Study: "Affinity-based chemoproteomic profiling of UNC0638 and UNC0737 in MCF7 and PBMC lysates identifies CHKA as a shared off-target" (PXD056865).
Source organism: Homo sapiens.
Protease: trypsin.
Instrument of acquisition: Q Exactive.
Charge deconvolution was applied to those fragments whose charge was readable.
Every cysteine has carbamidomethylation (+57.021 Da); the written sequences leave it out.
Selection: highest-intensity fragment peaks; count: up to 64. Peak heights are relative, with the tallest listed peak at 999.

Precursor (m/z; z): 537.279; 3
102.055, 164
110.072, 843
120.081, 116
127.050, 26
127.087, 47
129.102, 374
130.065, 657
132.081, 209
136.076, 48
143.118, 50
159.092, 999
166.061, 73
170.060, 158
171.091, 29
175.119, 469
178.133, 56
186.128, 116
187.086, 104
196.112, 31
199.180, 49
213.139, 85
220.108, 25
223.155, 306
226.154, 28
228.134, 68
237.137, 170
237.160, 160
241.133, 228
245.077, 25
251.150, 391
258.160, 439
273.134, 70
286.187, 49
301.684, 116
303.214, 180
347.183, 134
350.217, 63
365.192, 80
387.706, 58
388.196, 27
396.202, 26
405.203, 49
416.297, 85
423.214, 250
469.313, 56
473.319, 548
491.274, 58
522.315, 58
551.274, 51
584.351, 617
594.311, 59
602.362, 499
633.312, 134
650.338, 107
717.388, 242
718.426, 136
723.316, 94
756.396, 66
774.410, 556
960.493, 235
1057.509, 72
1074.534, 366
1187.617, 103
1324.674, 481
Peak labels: 102.055 (imm(E)), 110.072 (imm(H)), 159.092 (imm(W)), 175.119 (y1), 223.155 (int HL-CO), 228.134 (int LN), 237.160 (y4 2+), 245.077 (int DE), 251.150 (int HL), 258.160 (a2), 286.187 (y2-NH3), 301.684 (y5 2+), 303.214 (y2), 350.217 (int VHL), 365.192 (int HLN), 387.706 (y7 2+), 405.203 (b3-H2O), 416.297 (y3), 423.214 (b3), 473.319 (y4), 551.274 (int HLNW), 584.351 (y5-H2O), 594.311 (y10 2+), 602.362 (y5), 633.312 (b5-NH3), 650.338 (b5), 717.388 (y6), 756.396 (y7-H2O), 774.410 (y7), 960.493 (y8), 1057.509 (y9-NH3), 1074.534 (y9), 1187.617 (y10), 1324.674 (y11)
First choice: WVHLNWGDEGLKR, probability 0.99
Modified residues: none
Chemical formula: C74H108N22O19
Matched intensity: 73%
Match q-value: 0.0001
From protein: 7SK snRNA methylphosphate capping enzyme (MEPCE, Q7L2J0)
Location: 586-598
Residues the ladder does not order: W1-V2